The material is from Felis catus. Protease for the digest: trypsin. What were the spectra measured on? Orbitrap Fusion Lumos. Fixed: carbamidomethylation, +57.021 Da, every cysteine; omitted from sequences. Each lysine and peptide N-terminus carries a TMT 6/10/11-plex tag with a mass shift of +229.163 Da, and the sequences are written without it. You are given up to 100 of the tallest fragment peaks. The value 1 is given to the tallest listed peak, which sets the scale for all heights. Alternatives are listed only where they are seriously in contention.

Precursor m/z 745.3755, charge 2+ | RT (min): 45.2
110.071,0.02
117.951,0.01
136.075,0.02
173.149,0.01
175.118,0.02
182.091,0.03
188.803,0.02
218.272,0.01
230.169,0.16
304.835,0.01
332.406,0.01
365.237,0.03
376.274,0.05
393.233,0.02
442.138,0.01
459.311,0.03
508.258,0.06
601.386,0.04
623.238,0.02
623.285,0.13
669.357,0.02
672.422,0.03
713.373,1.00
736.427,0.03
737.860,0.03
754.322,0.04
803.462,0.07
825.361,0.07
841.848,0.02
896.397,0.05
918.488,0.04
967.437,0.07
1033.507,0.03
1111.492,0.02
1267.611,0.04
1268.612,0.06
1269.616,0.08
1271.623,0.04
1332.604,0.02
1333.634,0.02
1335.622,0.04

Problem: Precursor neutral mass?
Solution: Mass (neutral) 1488.736 Da, computed as (m/z − 1.00728) × 2.

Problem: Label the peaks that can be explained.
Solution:
* 376.274 = y1 +K
* 736.427 = y5
* 393.233 = b1 +Y
* 508.258 = b2 +D
* 623.285 = b3 +D
* 754.322 = b4 +M
* 825.361 = b5 +A
* 896.397 = b6 +A
* 967.437 = b7 +A
* 459.311 = y2-CH4SO
* 601.386 = y4-CH4SO
* 672.422 = y5-CH4SO
* 803.462 = y6-CH4SO
* 918.488 = y7-CH4SO
* 1033.507 = y8-CH4SO
* 365.237 = a1
* 713.373 = prec-CH4SO++
* 136.075 = immonium Y
* 230.169 = tag ion

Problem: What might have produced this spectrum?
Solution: YDDMAAAM[+15.9949]K, 0.99